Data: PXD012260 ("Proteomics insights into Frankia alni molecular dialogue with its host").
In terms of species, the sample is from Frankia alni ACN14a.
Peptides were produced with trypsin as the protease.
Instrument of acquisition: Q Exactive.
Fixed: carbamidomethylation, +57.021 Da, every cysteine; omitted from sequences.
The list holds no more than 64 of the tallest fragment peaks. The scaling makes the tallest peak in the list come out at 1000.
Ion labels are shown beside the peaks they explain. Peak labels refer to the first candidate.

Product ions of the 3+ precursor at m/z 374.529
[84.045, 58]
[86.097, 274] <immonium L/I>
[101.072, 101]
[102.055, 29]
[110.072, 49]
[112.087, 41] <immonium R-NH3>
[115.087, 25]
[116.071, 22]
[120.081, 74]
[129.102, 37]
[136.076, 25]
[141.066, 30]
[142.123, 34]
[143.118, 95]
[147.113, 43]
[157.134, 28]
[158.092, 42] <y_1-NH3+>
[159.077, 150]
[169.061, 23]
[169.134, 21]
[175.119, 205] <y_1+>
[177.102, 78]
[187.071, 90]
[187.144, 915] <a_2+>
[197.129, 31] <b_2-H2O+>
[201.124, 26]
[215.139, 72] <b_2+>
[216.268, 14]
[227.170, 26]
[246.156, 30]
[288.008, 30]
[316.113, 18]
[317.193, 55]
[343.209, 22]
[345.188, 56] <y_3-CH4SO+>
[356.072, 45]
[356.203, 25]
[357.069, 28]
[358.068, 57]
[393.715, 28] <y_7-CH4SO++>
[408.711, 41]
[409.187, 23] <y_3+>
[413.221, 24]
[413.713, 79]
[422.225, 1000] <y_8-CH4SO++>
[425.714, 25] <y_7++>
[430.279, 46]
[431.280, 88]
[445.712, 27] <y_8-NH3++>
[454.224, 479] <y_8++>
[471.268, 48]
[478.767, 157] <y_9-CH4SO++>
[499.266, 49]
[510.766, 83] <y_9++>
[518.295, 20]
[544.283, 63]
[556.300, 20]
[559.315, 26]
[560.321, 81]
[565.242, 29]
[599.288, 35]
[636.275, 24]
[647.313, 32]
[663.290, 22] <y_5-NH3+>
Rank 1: TLGGIRDM(+15.99)SR (99%)
Calculated mass: 1120.5659 Da; Intensity explained: 62%; Protein: Small ribosomal subunit protein uS2 (rpsB, Q0RDQ4); Residues: 147-156; Taxon: Frankia alni; Measured neutral mass: 1120.565 Da